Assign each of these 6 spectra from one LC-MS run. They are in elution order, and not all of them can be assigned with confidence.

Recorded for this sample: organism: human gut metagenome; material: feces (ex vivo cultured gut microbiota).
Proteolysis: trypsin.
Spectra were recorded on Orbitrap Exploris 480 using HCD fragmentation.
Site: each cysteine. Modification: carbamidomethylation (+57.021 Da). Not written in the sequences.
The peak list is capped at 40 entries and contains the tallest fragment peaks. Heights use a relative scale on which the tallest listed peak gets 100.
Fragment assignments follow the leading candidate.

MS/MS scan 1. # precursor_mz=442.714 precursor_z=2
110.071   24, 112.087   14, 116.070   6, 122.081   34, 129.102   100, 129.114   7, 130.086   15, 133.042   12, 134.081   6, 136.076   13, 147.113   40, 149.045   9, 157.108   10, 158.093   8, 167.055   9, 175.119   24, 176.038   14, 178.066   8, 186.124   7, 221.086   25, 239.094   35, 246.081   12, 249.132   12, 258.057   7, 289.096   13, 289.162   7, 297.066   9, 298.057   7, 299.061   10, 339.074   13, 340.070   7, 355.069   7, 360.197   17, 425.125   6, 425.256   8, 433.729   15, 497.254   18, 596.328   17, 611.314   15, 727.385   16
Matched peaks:
175.119,y1 +R
289.162,y3 +GG
360.197,y4 +A
497.254,y5 +H
249.132,y5^2
596.328,y6 +V
289.096,b2 +CQ
157.108,y1-18
158.093,y1-17
133.042,a1
110.071,H immonium
112.087,R-17 immonium
129.114,R immonium
ID: CQVHAGGR
Confidence in the match: high
Other candidates: n/a

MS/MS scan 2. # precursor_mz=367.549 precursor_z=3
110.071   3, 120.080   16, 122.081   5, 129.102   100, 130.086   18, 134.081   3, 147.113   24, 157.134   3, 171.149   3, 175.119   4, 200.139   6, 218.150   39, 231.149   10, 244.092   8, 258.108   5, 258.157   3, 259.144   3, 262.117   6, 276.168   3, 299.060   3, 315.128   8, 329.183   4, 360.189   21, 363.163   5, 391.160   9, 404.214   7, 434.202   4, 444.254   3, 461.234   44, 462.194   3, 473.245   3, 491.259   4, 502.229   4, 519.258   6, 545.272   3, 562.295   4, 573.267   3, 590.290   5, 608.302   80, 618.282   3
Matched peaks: no assignments
ID: unidentified

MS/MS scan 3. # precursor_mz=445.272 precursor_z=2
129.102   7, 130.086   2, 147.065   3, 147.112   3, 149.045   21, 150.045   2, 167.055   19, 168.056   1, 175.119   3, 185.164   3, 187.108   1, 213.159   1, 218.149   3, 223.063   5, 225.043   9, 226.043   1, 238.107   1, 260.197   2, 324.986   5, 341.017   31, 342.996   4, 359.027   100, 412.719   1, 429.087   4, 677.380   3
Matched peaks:
147.112,y1 +K
677.380,y6
213.159,b2 +IV
129.102,y1-18
130.086,y1-17
185.164,a2
ID: IVTAETKK
Confidence in the match: very low
Other candidates: LVTQSTLK, very low
More than one peptide fits the precursor and some of the fragments.

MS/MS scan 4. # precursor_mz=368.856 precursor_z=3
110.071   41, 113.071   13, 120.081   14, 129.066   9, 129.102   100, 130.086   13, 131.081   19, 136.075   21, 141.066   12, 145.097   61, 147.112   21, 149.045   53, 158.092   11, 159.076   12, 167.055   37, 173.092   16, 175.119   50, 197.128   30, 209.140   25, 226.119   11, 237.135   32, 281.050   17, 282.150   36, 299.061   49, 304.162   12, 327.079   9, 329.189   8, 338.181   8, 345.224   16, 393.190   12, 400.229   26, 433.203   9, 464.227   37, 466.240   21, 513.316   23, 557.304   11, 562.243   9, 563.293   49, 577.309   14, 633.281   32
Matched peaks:
175.119,y1 +R
304.162,y2 +E
433.203,y3 +E
562.243,y4 +E
633.281,y5 +A
158.092,y1-17
ID: ELTKAEEER
Confidence in the match: high
Other candidates: n/a

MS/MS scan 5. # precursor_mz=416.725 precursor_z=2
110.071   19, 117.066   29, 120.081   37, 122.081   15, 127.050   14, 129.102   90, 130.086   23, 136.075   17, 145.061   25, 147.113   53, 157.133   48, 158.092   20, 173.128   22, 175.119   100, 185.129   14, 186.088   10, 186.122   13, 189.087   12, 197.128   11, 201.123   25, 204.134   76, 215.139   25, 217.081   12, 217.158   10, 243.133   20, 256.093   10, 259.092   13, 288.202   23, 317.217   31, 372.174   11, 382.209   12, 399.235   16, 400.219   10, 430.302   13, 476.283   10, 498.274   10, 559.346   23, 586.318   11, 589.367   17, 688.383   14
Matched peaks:
147.113,y1 +K
204.134,y2 +G
317.217,y3 +I
430.302,y4 +L
559.346,y5 +E
688.383,y6 +E
145.061,b2 +GS
129.102,y1-18
130.086,y1-17
186.122,y2-18
127.050,b2-18
256.093,b3-18
117.066,a2
372.174,int EEL
ID: GSEELIGK
Confidence in the match: very high
Other candidates: n/a

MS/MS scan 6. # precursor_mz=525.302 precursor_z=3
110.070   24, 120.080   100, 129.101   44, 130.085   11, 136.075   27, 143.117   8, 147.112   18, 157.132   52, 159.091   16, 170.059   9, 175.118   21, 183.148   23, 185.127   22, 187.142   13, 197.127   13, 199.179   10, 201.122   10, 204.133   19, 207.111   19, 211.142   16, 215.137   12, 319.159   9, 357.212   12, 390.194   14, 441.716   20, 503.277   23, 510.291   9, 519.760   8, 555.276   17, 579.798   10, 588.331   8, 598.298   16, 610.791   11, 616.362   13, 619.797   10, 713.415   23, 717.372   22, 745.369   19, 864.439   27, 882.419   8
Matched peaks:
147.112,y1 +K
204.133,y2 +G
319.159,y3 +D
390.194,y4 +A
503.277,y5 +I
616.362,y6 +I
713.415,y7 +P
357.212,y7^2
129.101,y1-18
130.085,y1-17
510.291,int PIIAD
120.080,F immonium
ID: LKGQTVSFPIIADGK
Confidence in the match: very high
Other candidates: n/a